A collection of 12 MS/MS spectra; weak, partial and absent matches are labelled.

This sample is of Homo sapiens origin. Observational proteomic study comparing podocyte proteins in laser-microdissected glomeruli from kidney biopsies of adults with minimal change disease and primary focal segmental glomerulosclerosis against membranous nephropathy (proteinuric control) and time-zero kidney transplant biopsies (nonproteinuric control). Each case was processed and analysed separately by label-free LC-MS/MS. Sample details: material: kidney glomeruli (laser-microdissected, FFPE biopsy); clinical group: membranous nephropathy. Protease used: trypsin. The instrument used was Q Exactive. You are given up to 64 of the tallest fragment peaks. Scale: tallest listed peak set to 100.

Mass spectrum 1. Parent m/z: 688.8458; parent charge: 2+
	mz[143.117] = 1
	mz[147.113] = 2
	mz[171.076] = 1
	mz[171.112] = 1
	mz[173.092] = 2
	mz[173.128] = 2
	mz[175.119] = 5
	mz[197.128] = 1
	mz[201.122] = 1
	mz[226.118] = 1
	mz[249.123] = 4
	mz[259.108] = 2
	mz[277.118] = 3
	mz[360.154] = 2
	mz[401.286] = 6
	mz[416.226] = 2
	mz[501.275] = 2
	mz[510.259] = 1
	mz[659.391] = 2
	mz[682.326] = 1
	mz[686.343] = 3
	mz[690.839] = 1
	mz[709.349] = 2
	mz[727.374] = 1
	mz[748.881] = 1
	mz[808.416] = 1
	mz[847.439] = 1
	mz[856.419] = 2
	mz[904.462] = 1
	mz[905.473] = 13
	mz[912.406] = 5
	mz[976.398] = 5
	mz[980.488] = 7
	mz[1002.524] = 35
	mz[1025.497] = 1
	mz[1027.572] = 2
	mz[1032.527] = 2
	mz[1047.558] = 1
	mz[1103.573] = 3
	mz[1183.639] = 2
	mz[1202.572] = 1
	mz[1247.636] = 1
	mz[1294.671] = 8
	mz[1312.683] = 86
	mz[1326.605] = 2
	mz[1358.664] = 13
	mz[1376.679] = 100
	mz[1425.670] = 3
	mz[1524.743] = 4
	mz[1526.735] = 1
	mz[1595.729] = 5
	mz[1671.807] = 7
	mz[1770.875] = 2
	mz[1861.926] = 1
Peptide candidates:
1. EAEREVM(ox)DLLR 0.90
Explained peaks: {"173.09": "a2", "175.12": "y1", "401.29": "y3", "912.41": "b8-64", "976.40": "b8", "1047.56": "y8", "1183.64": "y10-64", "1202.57": "b10", "1247.64": "y10", "1376.68": "parent"}

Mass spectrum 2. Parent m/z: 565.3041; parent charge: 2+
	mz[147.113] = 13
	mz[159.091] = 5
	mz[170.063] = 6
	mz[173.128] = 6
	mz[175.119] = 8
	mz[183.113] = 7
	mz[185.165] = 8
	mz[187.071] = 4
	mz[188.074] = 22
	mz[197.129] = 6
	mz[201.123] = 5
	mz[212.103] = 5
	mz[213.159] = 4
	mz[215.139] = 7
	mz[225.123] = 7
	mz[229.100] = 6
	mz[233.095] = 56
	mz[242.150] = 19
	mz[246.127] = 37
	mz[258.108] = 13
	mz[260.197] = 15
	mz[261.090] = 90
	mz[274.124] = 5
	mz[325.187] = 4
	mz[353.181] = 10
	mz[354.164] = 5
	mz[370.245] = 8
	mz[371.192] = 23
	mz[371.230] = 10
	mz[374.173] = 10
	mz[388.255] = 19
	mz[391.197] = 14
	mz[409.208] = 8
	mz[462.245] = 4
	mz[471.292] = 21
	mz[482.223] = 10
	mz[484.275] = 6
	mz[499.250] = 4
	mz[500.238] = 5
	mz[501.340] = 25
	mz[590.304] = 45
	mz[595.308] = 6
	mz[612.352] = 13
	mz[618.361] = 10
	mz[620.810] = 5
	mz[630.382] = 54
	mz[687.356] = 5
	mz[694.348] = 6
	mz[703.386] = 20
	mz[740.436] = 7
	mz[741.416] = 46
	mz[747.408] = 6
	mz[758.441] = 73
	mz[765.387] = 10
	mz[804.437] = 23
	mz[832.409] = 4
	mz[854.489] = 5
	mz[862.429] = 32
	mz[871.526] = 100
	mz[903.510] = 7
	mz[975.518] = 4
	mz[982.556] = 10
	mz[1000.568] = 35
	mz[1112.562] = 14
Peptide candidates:
1. EPVTLGAWTR 0.99
Explained peaks: {"159.09": "immonium W", "175.12": "y1", "409.21": "b4-18", "462.25": "y3", "590.30": "y5", "703.39": "y6", "804.44": "y7", "903.51": "y8", "982.56": "y9-18", "1000.57": "y9"}

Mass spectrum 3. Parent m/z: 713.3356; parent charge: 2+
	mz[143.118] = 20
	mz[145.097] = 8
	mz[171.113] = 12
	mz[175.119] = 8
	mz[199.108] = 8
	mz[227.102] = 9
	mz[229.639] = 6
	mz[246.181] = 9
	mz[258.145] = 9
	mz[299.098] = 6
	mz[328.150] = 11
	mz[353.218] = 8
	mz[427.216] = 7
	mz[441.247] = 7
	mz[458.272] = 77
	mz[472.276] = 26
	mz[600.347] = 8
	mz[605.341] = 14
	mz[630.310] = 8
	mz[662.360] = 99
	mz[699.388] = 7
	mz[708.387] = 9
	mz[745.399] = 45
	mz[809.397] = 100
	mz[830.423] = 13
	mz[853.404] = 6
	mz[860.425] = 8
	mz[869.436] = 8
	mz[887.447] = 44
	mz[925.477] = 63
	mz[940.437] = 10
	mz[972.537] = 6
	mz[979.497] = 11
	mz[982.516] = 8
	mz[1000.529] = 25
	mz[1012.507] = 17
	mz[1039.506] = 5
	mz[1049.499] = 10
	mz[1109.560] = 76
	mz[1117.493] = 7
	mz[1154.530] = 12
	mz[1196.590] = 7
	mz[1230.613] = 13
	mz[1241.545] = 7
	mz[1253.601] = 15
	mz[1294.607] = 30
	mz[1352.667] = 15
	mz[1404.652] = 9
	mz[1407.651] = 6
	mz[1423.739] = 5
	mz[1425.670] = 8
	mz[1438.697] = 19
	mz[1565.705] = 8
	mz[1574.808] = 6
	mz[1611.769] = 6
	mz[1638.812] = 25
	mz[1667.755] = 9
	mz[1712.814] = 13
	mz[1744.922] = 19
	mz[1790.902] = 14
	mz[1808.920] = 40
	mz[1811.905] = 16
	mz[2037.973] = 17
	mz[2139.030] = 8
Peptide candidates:
1. GDGSPSPEYTLFR 0.99
Explained peaks: {"175.12": "y1", "299.10": "b4-18", "699.39": "y5", "925.48": "y7", "1012.51": "y8", "1109.56": "y9", "1196.59": "y10", "1253.60": "y11", "1425.67": "parent"}

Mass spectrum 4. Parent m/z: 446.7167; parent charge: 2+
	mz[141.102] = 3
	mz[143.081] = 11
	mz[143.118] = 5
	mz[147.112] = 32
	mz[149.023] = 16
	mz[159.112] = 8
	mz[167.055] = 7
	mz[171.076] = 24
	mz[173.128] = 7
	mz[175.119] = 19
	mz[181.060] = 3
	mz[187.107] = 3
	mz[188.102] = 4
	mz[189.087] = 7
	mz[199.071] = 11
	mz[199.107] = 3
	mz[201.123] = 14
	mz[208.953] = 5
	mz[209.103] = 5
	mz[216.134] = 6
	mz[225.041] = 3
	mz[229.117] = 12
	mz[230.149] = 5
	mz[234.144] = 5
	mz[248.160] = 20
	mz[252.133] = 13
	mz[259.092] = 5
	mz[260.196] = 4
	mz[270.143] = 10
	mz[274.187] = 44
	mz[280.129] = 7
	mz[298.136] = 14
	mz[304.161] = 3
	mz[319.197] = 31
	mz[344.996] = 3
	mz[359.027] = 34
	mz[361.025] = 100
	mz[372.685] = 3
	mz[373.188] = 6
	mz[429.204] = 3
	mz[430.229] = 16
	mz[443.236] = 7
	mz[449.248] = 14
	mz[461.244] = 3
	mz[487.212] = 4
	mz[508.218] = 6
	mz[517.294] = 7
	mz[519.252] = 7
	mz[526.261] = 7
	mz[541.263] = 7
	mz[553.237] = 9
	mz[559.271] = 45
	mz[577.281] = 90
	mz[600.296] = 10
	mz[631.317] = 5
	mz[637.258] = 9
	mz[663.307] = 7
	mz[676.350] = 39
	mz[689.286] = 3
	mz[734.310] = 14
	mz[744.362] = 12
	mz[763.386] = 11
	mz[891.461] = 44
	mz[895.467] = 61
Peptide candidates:
1. ESVEEATK 0.99
Explained peaks: {"147.11": "y1", "189.09": "a2", "199.07": "b2-18", "230.15": "y2-18", "248.16": "y2", "298.14": "b3-18", "319.20": "y3", "373.19": "y7-18^2+", "430.23": "y4-18", "559.27": "y5-18", "577.28": "y5", "676.35": "y6", "763.39": "y7"}

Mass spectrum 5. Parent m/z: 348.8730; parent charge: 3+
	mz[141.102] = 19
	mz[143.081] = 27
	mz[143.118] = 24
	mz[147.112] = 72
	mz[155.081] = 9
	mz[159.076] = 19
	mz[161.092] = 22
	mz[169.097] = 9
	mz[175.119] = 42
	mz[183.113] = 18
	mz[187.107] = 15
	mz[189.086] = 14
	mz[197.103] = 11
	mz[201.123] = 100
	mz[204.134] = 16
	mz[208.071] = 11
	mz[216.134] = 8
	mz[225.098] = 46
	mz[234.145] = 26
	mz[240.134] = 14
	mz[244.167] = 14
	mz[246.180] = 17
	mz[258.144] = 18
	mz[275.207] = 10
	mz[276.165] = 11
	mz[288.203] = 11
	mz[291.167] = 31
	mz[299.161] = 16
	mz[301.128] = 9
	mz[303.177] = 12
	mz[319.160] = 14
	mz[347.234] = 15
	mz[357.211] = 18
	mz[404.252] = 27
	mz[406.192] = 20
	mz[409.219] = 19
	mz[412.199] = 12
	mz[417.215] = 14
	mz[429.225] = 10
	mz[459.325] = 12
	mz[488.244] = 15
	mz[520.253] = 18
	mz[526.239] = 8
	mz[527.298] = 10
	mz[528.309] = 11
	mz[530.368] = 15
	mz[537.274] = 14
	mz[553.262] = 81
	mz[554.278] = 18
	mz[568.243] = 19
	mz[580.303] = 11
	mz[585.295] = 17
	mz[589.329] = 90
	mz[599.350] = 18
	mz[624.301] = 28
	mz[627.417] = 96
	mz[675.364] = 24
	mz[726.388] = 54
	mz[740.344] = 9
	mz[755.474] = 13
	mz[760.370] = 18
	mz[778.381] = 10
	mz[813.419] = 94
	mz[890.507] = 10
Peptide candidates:
1. TSTGAPAAIKK 0.95
Explained peaks: {"147.11": "y1", "161.09": "a2", "189.09": "b2", "275.21": "y2", "459.33": "y4", "530.37": "y5", "627.42": "y6", "755.47": "y8"}

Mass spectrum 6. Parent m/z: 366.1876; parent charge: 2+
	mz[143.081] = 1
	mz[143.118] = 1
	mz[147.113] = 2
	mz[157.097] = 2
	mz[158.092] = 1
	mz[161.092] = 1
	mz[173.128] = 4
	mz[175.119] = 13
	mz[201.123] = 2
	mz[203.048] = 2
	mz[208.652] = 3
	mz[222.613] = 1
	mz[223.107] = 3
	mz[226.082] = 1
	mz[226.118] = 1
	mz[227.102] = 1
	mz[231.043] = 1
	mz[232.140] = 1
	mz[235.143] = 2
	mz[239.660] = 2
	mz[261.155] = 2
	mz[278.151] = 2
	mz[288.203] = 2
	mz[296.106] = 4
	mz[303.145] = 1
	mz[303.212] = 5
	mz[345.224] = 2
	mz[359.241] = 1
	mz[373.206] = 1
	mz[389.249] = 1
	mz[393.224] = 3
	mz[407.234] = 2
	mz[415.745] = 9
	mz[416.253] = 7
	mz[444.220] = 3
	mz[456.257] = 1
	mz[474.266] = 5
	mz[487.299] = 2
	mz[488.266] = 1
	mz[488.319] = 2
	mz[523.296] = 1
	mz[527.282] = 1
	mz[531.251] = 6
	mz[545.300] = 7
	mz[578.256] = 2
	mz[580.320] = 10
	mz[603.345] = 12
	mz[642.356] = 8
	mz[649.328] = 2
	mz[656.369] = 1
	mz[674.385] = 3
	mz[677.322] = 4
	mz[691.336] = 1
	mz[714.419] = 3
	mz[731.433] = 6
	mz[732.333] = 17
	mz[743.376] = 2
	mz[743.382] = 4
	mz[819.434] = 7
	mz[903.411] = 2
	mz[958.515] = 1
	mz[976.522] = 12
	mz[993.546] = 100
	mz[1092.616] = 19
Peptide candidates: none found

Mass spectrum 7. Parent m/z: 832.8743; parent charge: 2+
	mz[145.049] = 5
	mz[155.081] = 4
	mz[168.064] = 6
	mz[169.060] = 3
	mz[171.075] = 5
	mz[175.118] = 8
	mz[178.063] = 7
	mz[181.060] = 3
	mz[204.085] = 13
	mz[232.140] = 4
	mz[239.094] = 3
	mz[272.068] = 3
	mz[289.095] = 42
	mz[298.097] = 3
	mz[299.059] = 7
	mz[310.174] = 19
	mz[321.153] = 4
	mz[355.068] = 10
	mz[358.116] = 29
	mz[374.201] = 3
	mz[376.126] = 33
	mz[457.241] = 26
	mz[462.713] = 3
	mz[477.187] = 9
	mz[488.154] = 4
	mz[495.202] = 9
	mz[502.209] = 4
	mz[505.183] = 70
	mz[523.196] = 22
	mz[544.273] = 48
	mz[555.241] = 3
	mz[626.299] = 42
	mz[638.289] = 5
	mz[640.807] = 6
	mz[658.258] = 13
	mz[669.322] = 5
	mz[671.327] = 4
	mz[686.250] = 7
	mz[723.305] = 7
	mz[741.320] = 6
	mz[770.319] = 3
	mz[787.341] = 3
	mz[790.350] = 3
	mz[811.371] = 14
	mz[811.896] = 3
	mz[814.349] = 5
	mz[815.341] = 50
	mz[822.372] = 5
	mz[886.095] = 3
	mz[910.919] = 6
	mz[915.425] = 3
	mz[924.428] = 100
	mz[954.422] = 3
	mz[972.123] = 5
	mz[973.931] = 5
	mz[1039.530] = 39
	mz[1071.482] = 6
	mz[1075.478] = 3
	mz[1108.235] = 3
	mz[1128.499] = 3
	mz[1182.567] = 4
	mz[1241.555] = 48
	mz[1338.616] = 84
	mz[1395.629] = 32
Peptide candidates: no reliable match

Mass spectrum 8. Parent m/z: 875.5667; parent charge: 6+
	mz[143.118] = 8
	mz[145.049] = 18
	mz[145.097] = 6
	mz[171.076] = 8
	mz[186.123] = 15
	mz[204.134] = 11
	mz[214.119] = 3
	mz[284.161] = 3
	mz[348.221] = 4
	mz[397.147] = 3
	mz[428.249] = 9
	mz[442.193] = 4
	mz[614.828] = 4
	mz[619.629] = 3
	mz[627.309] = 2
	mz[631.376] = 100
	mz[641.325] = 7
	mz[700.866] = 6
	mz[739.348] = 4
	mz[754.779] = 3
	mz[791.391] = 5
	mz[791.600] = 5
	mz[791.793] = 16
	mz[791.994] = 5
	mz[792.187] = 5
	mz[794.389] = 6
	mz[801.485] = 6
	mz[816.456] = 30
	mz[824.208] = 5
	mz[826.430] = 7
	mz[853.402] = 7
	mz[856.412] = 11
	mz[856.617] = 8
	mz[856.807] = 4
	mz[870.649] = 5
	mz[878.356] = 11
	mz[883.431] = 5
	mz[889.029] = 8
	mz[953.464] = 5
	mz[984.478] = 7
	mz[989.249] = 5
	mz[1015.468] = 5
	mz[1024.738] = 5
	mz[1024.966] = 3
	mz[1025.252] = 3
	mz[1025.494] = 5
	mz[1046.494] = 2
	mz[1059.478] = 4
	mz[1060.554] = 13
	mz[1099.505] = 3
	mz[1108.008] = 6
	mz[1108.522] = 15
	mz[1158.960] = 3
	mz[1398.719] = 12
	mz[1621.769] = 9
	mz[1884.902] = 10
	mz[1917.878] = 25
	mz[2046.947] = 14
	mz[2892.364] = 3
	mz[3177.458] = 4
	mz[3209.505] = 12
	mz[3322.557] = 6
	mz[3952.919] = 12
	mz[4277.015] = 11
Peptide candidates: unknown

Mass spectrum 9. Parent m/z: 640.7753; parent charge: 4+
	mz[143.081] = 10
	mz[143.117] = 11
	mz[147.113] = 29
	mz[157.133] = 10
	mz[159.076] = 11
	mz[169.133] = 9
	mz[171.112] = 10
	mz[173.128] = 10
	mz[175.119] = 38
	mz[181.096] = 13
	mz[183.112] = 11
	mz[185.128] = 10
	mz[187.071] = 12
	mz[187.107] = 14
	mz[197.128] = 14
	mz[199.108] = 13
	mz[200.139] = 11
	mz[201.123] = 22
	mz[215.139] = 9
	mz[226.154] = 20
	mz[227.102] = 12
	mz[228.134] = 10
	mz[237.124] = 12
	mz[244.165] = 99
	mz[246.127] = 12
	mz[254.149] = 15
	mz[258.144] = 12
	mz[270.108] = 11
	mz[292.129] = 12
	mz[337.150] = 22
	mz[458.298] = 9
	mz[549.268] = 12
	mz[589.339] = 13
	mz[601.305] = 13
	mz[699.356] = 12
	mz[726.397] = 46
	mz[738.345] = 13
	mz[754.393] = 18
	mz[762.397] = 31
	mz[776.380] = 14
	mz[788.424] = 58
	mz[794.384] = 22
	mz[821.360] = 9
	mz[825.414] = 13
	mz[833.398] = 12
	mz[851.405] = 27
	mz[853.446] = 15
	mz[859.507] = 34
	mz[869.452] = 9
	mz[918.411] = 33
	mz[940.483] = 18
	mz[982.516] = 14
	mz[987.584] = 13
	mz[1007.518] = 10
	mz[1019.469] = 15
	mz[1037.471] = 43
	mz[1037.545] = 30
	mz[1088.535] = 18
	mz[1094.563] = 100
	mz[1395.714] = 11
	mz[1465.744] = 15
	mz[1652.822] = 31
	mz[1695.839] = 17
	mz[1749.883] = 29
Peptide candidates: unidentified

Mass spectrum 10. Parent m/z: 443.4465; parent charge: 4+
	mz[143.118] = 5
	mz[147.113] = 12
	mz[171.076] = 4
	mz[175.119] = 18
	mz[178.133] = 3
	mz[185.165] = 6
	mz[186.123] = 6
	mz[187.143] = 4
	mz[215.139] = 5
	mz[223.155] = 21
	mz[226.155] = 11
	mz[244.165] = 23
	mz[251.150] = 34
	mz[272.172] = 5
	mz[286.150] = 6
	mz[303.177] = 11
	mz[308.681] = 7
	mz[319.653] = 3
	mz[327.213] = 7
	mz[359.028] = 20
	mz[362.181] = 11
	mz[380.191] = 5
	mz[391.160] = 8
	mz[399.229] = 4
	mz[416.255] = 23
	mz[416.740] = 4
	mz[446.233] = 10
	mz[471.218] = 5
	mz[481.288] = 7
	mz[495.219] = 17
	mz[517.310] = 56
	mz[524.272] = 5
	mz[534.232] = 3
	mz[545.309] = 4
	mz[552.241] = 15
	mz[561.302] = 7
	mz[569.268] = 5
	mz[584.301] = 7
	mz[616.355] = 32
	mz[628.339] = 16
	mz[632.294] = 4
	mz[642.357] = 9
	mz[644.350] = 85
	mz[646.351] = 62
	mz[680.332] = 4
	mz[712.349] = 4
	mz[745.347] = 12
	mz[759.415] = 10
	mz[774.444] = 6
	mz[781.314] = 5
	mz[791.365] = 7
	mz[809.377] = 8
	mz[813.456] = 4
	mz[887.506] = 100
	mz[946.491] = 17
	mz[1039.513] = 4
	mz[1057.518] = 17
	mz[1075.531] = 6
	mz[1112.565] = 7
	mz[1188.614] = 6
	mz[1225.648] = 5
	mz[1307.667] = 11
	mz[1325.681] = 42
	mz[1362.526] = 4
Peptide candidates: unassigned

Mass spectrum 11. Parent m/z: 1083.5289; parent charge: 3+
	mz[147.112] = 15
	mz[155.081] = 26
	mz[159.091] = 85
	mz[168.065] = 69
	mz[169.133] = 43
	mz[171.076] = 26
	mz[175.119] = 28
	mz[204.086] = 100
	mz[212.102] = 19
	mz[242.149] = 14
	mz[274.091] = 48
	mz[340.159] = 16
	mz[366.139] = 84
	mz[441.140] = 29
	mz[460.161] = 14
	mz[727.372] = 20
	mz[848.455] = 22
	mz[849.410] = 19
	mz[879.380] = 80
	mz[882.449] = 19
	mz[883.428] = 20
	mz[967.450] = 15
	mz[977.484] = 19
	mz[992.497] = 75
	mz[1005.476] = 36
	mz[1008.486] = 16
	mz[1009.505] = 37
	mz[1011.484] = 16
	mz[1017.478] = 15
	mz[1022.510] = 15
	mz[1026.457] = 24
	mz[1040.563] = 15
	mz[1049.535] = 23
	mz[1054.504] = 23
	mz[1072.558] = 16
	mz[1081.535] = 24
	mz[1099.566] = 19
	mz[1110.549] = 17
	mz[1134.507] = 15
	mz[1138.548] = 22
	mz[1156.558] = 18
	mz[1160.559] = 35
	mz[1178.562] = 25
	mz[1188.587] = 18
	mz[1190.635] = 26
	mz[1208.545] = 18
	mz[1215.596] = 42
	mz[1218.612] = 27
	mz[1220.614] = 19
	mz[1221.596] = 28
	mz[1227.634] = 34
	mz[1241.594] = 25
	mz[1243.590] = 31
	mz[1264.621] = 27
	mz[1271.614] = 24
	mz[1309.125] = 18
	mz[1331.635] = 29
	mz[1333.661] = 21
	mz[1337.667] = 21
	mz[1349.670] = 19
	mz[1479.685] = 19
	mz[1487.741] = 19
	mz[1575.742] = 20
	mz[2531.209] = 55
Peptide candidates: no confident match

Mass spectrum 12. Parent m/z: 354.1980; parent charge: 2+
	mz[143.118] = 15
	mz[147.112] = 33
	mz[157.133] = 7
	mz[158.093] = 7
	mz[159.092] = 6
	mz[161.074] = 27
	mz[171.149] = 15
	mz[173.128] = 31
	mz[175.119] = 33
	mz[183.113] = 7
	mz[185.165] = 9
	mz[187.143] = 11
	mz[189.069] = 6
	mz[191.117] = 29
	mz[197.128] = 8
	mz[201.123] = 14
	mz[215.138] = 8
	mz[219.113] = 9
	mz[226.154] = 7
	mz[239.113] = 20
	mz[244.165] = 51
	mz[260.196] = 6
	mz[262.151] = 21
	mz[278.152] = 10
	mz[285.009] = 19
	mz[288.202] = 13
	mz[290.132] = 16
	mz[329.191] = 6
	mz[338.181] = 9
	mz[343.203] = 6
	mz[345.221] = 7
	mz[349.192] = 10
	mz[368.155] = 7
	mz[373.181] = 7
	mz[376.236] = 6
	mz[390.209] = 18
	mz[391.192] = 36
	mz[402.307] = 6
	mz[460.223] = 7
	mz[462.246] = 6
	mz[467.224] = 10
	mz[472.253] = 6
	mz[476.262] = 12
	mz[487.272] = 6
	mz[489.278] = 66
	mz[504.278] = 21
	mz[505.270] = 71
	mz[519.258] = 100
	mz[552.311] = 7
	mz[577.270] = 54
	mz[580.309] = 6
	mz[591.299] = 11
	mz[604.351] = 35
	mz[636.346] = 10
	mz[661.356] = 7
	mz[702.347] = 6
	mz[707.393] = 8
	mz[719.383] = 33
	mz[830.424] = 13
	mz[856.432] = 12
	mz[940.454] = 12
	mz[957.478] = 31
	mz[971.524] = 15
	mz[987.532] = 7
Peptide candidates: no confident match